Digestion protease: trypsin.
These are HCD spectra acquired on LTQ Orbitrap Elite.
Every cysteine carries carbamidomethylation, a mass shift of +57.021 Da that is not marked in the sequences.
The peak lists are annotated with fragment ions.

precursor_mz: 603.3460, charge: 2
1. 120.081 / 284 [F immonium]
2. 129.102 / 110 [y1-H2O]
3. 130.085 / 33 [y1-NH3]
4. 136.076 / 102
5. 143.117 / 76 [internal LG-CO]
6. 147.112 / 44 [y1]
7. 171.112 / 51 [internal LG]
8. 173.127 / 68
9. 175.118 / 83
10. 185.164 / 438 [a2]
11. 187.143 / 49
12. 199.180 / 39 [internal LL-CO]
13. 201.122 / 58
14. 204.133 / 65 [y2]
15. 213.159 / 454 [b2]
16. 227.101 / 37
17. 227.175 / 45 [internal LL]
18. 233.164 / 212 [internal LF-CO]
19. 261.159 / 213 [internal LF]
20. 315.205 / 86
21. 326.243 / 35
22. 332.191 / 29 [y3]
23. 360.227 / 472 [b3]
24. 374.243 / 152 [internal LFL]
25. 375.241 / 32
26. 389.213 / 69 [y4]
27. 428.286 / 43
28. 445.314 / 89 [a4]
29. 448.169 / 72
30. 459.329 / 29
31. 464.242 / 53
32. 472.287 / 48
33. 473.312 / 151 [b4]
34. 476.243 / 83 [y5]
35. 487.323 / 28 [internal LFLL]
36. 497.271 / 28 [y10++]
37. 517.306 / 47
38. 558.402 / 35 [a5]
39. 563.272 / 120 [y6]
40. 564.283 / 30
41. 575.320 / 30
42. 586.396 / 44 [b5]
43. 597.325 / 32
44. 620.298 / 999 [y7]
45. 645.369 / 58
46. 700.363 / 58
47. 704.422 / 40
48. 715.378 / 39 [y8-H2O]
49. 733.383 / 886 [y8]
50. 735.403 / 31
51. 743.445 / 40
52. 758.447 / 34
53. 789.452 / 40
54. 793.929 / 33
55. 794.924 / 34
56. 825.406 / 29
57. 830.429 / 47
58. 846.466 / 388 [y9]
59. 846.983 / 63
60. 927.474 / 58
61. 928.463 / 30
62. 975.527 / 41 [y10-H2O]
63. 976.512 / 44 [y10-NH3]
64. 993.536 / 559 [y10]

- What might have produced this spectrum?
  VLFLLGSSGQGK
Confidence: 99%

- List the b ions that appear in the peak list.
  b2, b3, b4 and b5.

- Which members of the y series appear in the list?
  y1, y2, y3, y4, y5, y6, y7, y8, y9 and y10.